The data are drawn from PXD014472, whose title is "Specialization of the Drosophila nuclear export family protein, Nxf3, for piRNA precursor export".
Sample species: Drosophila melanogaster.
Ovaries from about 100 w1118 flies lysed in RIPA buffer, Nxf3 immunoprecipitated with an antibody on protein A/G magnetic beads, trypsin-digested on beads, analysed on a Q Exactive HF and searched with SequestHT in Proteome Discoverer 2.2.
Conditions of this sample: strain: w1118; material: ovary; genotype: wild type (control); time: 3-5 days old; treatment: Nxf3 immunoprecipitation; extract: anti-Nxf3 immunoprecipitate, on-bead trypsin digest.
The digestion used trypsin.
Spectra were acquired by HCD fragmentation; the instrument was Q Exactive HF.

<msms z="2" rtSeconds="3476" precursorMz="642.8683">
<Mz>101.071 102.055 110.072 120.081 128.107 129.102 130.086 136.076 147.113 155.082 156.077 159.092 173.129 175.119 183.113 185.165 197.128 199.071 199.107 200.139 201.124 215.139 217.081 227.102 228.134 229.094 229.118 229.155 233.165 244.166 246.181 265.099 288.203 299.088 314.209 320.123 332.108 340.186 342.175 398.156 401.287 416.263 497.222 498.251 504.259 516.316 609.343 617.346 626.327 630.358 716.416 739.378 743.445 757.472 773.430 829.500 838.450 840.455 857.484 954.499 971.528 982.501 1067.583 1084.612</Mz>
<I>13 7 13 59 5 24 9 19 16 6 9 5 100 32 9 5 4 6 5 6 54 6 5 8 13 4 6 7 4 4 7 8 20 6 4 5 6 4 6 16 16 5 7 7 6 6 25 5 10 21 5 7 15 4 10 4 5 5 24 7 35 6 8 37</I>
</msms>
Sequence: TVLNNLNDILR [firm, 99%]
PTMs: none
Calculated monoisotopic mass: 1283.7197 Da
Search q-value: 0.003
Residues whose order the peaks leave open: T1-V2
Matched peaks:
ion	m/z
a2	173.13
y1	175.12
b2-18	183.11
int(LN-28)	200.14
b2	201.12
int(LN)	228.13
int(NN)	229.09
int(DI)	229.12
y2	288.20
b3	314.21
int(LNN)	342.18
y3	401.29
y4	516.32
y5	630.36
y6	743.45
y7-17	840.46
y7	857.48
y8-17	954.50
y8	971.53
y9-17	1067.58
y9	1084.61